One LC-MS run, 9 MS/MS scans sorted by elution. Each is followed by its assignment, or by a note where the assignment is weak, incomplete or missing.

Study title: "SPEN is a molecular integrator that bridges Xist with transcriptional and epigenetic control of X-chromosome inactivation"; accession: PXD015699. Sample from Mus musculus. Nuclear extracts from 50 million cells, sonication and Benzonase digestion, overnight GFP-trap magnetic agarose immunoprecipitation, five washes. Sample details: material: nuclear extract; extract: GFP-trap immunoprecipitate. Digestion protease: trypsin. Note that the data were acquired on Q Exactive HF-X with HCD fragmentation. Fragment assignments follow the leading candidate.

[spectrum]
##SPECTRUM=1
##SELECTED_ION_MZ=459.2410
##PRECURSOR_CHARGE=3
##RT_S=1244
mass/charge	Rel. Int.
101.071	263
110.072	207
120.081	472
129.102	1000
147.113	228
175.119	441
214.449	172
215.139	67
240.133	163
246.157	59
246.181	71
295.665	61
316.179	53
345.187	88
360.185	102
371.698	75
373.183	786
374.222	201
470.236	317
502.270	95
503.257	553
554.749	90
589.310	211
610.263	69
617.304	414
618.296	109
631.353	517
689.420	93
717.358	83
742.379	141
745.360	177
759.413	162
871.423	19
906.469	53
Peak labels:
immonium Q: 101.071
immonium F: 120.081
y1: 175.119
y2: 246.157
y5(2+): 316.179
a3: 345.187
y6-NH3(2+): 371.698
b3: 373.183
b4: 470.236
y8(2+): 502.270
y4: 503.257
a5: 589.310
b5: 617.304
y5: 631.353
y6-NH3: 742.379
b6: 745.360
y6: 759.413
Peptide: RSEPFQKEQAR [very strong, 99%]
Error: +0.6 ppm; Order taken from the database: R1-E3, E8-Q9

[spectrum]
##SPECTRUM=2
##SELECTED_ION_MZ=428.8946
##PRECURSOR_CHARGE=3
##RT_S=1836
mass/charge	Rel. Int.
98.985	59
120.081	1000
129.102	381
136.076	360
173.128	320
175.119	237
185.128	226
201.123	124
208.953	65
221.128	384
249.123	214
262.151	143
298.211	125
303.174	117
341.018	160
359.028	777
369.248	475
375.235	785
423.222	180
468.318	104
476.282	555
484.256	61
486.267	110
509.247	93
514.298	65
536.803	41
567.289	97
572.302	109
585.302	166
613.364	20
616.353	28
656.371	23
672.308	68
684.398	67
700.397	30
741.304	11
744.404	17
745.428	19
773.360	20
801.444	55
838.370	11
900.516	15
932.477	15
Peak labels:
immonium Y: 136.076
y1: 175.119
prec-NH3(3+): 423.222
y4: 509.247
b6: 613.364
y5: 672.308
y6: 773.360
Peptide: KAAQLTYNYGR [strong, 90%]
Error: -0.2 ppm; Source protein: Transcriptional repressor NF-X1 (Nfx1, B1AY10); Residues: 167-177; Order taken from the database: K1-L5, N8-G10

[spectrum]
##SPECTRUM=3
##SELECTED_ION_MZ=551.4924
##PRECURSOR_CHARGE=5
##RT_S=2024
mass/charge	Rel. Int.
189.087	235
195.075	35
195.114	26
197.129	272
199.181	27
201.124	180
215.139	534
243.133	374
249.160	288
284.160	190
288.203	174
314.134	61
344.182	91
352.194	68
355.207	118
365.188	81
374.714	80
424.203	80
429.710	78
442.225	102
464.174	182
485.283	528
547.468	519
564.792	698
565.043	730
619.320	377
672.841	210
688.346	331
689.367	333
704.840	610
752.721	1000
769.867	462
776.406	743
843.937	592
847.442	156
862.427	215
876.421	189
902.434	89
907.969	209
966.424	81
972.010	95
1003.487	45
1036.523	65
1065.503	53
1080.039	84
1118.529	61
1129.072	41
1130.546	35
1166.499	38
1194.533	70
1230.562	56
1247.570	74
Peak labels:
b2: 189.087
b3-H2O: 284.160
y2: 288.203
PSE internal: 314.134
y19(3+): 752.721
y14(2+): 843.937
y15(2+): 907.969
b18(2+): 972.010
y17(2+): 1036.523
y18(2+): 1080.039
Peptide: TSIPVPSEKQPNQPRPADKEHELR [strong, 90%]
Error: -0.0 ppm; Source protein: RNA binding motif protein 6 (Rbm6, S4R1W5); Residues: 579-602; Order taken from the database: T1-S2, I3-V5, E8-K9, P11-D18, K19-E22, L23-R24

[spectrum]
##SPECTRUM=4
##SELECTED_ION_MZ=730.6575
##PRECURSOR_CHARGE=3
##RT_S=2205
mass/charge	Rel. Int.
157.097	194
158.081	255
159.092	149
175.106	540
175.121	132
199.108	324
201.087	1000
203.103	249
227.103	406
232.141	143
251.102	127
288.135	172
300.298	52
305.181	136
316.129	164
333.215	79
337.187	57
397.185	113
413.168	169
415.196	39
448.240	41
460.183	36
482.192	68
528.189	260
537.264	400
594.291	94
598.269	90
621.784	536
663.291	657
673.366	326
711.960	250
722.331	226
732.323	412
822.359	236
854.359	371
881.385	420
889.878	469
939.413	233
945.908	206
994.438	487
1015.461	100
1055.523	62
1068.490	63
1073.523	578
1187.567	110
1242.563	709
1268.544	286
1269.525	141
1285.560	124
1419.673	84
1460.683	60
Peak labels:
immonium W: 159.092
a2: 175.106
b2: 203.103
y3: 305.181
y6(2+): 337.187
PEAD internal: 413.168
y10(2+): 537.264
y11(2+): 594.291
y18(3+): 663.291
y6: 673.366
y13-NH3(2+): 722.331
y16(2+): 881.385
y17(2+): 945.908
y18(2+): 994.438
y10-H2O: 1055.523
y10: 1073.523
y11: 1187.567
y13: 1460.683
Peptide: TTPEADDWSNPSSEPRDASK [strong, 90%]
Error: -0.1 ppm; Source protein: [Pyruvate dehydrogenase (acetyl-transferring)] kinase isozyme 3, mitochondrial (Pdk3, Q922H2); Residues: 382-401; Order taken from the database: A5-D7, W8-S9, P11-E14, P15-D17, A18-K20

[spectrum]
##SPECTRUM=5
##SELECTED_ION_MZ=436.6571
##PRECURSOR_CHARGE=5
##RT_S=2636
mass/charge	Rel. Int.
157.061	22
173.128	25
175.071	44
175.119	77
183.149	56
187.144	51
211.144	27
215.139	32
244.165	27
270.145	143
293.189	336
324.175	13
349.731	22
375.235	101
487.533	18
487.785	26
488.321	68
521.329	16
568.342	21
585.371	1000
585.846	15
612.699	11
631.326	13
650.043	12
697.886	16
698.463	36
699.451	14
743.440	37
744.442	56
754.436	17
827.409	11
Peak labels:
y1: 175.119
a2: 187.144
b2: 215.139
y8(2+): 521.329
y9(2+): 585.846
y15(3+): 612.699
y11(2+): 697.886
y12(2+): 754.436
Peptide: TLESLKLSHEQLLEVKRR [strong, 90%]
Error: +0.3 ppm; Source protein: Hexokinase-2 (Hk2, O08528); Residues: 473-490; Order taken from the database: T1-L2, S4-K6, S8-H9, Q11-R17

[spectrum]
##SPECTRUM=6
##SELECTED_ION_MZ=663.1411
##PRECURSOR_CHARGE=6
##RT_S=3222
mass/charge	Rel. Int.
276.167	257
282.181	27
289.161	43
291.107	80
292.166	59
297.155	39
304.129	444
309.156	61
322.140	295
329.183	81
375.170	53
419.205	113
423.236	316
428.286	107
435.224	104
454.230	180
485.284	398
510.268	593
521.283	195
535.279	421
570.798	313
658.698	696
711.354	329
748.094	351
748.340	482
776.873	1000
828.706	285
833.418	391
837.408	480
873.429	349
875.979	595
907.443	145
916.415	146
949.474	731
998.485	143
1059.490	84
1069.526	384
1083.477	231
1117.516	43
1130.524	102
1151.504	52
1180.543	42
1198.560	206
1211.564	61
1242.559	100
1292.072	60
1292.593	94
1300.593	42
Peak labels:
y2: 276.167
y5-H2O(2+): 297.155
KDM internal: 375.170
y7(2+): 419.205
y3: 423.236
y4: 510.268
y7: 837.408
y17-H2O(2+): 998.485
y9: 1083.477
y10: 1211.564
b23-NH3(2+): 1242.559
b24-NH3(2+): 1292.072
b24(2+): 1300.593
Peptide: QASDKEERPSQGDDSENSRLAAEVYKDMPETSFTR [weak, 60%]

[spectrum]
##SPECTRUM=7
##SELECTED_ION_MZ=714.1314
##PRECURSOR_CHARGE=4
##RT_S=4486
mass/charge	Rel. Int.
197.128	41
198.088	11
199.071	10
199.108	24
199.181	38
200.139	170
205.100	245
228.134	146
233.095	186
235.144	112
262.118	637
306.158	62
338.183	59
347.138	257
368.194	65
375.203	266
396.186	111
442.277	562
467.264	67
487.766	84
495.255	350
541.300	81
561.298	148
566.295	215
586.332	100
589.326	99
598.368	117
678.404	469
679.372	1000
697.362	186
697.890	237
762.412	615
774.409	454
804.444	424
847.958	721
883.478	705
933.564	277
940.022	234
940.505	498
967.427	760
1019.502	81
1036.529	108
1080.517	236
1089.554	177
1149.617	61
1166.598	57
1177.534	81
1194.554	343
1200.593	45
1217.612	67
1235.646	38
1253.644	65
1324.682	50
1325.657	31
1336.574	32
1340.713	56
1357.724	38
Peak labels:
y8(2+): 487.766
y4: 561.298
b11(2+): 697.890
b12(2+): 762.412
y6: 774.409
b15(2+): 940.505
y9: 1089.554
y10-NH3: 1200.593
y10: 1217.612
y20(2+): 1235.646
Peptide: QRVELLERELQELQDSLNVEREK [strong, 90%]
Error: -0.9 ppm; Source protein: Nucleoprotein TPR (Tpr, F6ZDS4); Residues: 1300-1322; Order taken from the database: Q1-V3, E4-Q11, S16-L17, N18-V19, E20-K23

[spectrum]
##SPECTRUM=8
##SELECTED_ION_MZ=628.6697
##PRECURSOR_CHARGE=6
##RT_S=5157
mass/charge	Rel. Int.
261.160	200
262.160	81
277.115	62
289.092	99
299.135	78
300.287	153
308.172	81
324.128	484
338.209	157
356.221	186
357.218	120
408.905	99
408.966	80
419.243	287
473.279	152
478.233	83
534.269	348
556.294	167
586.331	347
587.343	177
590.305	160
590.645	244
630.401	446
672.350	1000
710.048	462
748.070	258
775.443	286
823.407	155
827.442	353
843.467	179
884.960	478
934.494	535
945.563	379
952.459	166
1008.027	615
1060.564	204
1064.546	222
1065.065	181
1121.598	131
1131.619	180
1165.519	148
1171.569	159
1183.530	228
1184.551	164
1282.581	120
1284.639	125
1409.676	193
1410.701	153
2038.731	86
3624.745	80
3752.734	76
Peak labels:
IF internal: 261.160
LGH internal: 308.172
HAD internal: 324.128
b3-H2O: 338.209
b3: 356.221
y3: 419.243
y8(2+): 473.279
y4: 534.269
y15(3+): 590.305
y17(3+): 672.350
y18(3+): 710.048
b20(3+): 748.070
y6: 775.443
y14(2+): 827.442
y15(2+): 884.960
y16(2+): 934.494
y8: 945.563
y17(2+): 1008.027
y9: 1060.564
y18(2+): 1064.546
b20(2+): 1121.598
y10: 1131.619
b13-NH3: 1410.701
Peptide: LLELLGHYQESGSVIIFVDKQEHADGLLKDLMR [strong, 90%]
Error: -0.5 ppm; Source protein: Probable ATP-dependent RNA helicase DDX46 (Ddx46, Q569Z5); Residues: 609-641; Order taken from the database: L1-E3, L4-I15, Q21-H23, G26-L27, L28-K29, L31-R33

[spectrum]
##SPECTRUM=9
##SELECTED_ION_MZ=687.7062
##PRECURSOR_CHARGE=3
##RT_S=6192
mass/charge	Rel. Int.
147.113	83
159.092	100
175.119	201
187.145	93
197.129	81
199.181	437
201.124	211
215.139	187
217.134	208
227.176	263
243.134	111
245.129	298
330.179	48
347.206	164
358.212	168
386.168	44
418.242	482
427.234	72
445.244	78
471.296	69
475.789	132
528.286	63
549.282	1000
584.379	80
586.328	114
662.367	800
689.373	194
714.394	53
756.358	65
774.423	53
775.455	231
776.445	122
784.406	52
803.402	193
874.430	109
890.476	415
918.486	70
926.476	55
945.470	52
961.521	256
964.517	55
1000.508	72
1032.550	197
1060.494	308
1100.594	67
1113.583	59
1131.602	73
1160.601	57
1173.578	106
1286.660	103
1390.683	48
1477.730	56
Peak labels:
y1: 175.119
a2: 199.181
LS internal: 201.124
PF-CO internal: 217.134
b2: 227.176
PF internal: 245.129
y3-NH3: 330.179
y3: 347.206
LPF internal: 358.212
QAAD internal: 386.168
y4: 418.242
PFLS internal: 445.244
b4: 471.296
y5: 549.282
b5: 584.379
y6: 662.367
y7: 775.455
y8: 890.476
y9: 961.521
y10: 1032.550
b10: 1100.594
y11: 1160.601
b12: 1286.660
y13: 1390.683
y14: 1477.730
Peptide: ILPFLSTEQAADILMATAR [very strong, 99%]
Error: -0.4 ppm; Source protein: Protein PAT1 homolog 1 (Patl1, Q3TC46); Residues: 600-618; Order taken from the database: P3-F4, T7-E8, T17-A18